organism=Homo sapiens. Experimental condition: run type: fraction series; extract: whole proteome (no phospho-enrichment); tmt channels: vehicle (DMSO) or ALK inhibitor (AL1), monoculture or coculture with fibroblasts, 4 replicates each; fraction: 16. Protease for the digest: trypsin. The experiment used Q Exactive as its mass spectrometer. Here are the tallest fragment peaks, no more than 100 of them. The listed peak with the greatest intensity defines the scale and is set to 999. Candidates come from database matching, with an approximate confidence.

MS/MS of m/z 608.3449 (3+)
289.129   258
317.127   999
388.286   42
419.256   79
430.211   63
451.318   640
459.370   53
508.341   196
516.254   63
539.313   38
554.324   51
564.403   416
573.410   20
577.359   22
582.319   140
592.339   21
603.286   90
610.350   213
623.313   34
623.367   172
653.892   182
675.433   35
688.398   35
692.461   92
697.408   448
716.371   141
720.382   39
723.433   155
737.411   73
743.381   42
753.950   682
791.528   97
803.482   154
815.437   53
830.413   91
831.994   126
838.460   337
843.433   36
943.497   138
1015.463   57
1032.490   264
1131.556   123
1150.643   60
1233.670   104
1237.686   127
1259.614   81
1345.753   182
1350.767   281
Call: C[Carbamidomethyl]GVISPRFDVQLK[TMTpro] (very high, 99%)
Modified residues: carbamidomethylation on C1 and a TMTpro tag on K13
Molecular formula: C75[13C]7H136N20[15N]2O22S
Calculated monoisotopic mass: 1822.0096 Da
Error: +1.8 ppm
Share of listed intensity explained: 62%
Bonds covered: 9 of 12
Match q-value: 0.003
Protein's organism: Homo sapiens
Neutral mass: 1822.013 Da
Stretches of unproven order: P6-D9
Peak annotations:
317.13 b3
753.95 y10++
451.32 y1
697.41 y9++
564.40 y2
1032.49 b9
289.13 a3
653.89 y8++
803.48 y11++
831.99 y12++
1131.56 b10
791.53 y4
692.46 y3
1259.61 b11
430.21 b4
516.25 internal PRFD
1015.46 b9-NH3
743.38 internal PRFDVQ
675.43 y3-NH3
688.40 y9-H2O++